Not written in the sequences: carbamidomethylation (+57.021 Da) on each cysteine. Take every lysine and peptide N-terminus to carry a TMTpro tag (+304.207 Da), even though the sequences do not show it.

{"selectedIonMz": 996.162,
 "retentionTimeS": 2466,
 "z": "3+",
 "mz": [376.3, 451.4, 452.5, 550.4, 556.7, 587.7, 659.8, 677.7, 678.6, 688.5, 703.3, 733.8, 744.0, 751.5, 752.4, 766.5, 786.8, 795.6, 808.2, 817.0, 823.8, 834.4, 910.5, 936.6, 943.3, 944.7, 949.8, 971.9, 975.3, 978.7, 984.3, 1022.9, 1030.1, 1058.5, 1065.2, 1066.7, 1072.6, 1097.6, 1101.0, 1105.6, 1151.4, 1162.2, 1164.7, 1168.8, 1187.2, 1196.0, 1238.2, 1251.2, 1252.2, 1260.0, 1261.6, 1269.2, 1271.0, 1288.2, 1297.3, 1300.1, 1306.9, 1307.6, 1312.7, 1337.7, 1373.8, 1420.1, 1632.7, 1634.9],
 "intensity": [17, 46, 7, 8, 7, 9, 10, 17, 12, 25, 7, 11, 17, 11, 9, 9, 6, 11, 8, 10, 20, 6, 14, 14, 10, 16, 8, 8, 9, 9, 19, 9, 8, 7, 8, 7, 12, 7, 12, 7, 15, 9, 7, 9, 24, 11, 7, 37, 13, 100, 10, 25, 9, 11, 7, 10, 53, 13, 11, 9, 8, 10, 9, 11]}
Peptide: APNTPASGANGDGSMSQTQSGS(+27.99)TVK
Posterior probability: 0.50
Alternatives: APNTPASGANGDGSMSQTQSGST(+27.99)VK (0.35); none of these (0.15)
Taxon: Achromobacter lyticus
Measured neutral mass: 2985.464 Da
Annotated peaks (first sequence): [(1260.0, "b24-H2O++"), (451.4, "y1"), (688.5, "b4"), (376.3, "b1"), (910.5, "y6"), (751.5, "b14++"), (817.0, "b15++"), (975.3, "b18++"), (1022.9, "y18++"), (766.5, "y4"), (1168.8, "b22++"), (1337.7, "y10-NH3"), (1632.7, "b15"), (1030.1, "b19-H2O++"), (550.4, "y2"), (808.2, "b15-H2O++"), (1297.3, "y24-H2O++"), (452.5, "y1 isotope"), (786.8, "y12++")]

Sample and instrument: The sample comes from Mus musculus. Recorded for this sample: material: liver; mixed channels: liver from 8 mouse strains (129S1/SvImJ, A/J, C57BL/6J, CAST/EiJ, NOD/ShiLtJ, NZO/HlLtJ, PWK/PhJ, WSB/EiJ). Digestion enzyme: trypsin. Acquired on Orbitrap Eclipse with CID. Fragment tolerance: 0.5 m/z.